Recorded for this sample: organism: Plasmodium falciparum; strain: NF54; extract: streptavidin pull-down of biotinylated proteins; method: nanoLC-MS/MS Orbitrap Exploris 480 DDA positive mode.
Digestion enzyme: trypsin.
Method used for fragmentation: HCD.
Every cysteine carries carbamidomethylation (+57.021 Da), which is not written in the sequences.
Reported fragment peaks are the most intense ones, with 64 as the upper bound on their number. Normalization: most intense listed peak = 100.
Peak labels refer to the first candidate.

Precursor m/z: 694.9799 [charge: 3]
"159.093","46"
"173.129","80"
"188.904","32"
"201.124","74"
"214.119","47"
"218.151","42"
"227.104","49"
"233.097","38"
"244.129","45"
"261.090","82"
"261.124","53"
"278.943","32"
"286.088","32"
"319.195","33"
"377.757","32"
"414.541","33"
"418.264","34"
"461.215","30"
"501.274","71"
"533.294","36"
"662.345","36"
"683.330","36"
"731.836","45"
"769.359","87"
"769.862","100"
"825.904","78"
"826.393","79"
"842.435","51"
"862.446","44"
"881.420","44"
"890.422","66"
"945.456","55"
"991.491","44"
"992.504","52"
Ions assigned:
m/z 769.862: y14 2+ iso1
m/z 769.359: y14 2+
m/z 261.090: internal-ME
m/z 825.904: y15 2+
m/z 201.124: y2-NH3
m/z 890.422: y16 2+
m/z 244.129: internal-DK
m/z 731.836: y13-H2O 2+
m/z 862.446: y8
m/z 881.420: y16-H2O 2+
m/z 991.491: y9
m/z 218.151: y2
m/z 233.097: internal-ME-CO
m/z 533.294: y5
m/z 683.330: y12 2+
m/z 662.345: y6
m/z 418.264: y4
m/z 319.195: y3
m/z 286.088: b3-H2O
First choice: GDMELGDMDKESLEDVTAK, 0.99
Mods: none
Elemental formula: C84H139N21O36S2
Explained intensity: 57%
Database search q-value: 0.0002
Precursor neutral mass: 2081.918 Da
Order not fixed by the main ion series: G1-M3, G6-D7, M8-K10, S12-L13, A18-K19